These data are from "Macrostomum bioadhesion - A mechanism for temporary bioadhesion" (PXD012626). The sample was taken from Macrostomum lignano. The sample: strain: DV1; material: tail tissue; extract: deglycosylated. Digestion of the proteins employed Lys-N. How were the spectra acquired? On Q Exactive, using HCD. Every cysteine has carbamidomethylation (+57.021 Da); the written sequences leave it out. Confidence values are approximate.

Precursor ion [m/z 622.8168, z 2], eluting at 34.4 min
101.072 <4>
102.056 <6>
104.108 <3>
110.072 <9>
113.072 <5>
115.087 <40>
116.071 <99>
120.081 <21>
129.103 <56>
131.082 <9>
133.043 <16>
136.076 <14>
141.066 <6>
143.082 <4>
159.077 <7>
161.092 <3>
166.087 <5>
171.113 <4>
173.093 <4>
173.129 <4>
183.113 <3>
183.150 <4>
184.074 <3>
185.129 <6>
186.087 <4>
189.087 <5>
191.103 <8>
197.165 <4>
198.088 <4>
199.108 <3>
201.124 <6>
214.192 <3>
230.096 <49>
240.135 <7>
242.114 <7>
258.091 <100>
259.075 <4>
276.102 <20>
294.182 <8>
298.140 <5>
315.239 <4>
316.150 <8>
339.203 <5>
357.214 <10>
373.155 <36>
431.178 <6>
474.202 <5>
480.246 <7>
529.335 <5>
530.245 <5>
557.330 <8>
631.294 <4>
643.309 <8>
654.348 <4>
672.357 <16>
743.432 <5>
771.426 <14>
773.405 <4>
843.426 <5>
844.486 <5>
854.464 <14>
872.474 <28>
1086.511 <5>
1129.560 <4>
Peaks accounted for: [(116.071, "y1"), (133.043, "imm. C(cam)"), (214.192, "a2"), (258.091, "y2-H2O"), (276.102, "y2"), (298.140, "int(IDS-H2O)"), (316.150, "int(IDS)"), (339.203, "b3-H2O"), (357.214, "b3"), (373.155, "y3"), (431.178, "int(DSLD)"), (474.202, "y4"), (529.335, "a5"), (557.330, "b5"), (654.348, "b6-H2O"), (672.357, "b6"), (743.432, "a7"), (771.426, "b7"), (854.464, "b8-H2O"), (872.474, "b8"), (1129.560, "b10")]
Putative peptide: KIDSLDVTPCP
ID confidence: high, 99%
Not ruled out: none close
PTMs: only the fixed ones
Mass error: +5.8 ppm
Explained intensity: 52%
Backbone bonds with an ion: 7 of 10
Neutral mass: 1243.619 Da
Order taken from the database: K1-D3, S4-L5